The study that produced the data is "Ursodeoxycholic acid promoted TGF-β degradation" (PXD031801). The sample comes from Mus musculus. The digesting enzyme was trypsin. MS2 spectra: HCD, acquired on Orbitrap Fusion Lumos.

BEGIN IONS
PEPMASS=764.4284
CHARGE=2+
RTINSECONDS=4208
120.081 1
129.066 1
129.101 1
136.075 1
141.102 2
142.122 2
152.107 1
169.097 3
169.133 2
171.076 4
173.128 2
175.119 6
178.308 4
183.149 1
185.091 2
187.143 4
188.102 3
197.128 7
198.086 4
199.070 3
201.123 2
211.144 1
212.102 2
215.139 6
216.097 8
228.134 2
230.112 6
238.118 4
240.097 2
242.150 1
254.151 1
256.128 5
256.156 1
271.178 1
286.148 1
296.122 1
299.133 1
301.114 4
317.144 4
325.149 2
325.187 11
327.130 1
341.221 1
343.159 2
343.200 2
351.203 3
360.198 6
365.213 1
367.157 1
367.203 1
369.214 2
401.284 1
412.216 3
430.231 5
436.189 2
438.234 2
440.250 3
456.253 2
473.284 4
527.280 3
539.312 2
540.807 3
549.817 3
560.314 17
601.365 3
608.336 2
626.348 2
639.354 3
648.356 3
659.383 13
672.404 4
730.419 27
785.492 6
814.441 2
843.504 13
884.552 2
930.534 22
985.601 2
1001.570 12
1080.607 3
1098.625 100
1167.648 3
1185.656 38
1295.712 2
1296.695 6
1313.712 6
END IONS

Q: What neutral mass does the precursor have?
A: In daltons, 1526.842, from (m/z − 1.00728) × 2.

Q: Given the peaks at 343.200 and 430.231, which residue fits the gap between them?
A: Delta = 87.031; match: serine (S) (residue mass 87.032).

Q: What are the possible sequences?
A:
* LTQSPASLAVSLGQR	99%

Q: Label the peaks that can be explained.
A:
* 141.102 = internal-PA-CO
* 169.097 = internal-PA
* 173.128 = internal-SL-CO
* 175.119 = y1
* 185.091 = internal-SP
* 187.143 = a2
* 188.102 = internal-QS-CO
* 197.128 = b2-H2O
* 198.086 = internal-QS-H2O
* 201.123 = internal-SL
* 212.102 = internal-TQ-H2O
* 215.139 = b2
* 216.097 = internal-QS
* 230.112 = internal-TQ
* 238.118 = internal-SPA-H2O
* 256.128 = internal-SPA
* 286.148 = y2-NH3
* 299.133 = internal-TQS-H2O
* 317.144 = internal-TQS
* 325.187 = b3-H2O
* 343.159 = internal-SPAS
* 343.200 = b3
* 360.198 = y3
* 369.214 = internal-PASL
* 412.216 = b4-H2O
* 430.231 = b4
* 440.250 = internal-PASLA
* 456.253 = y4-NH3
* 473.284 = y4
* 527.280 = b5
* 540.807 = y11-H2O 2+
* 549.817 = y11 2+
* 560.314 = y5
* 648.356 = y13-H2O 2+
* 659.383 = y6
* 730.419 = y7
* 843.504 = y8
* 930.534 = y9
* 1001.570 = y10
* 1080.607 = y11-H2O
* 1098.625 = y11
* 1167.648 = y12-H2O
* 1185.656 = y12
* 1295.712 = y13-H2O
* 1296.695 = y13-NH3
* 1313.712 = y13

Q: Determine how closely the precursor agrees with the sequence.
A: The theoretical m/z is 764.4281, which gives an error of +0.4 ppm.

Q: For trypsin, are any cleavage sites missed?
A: There are none.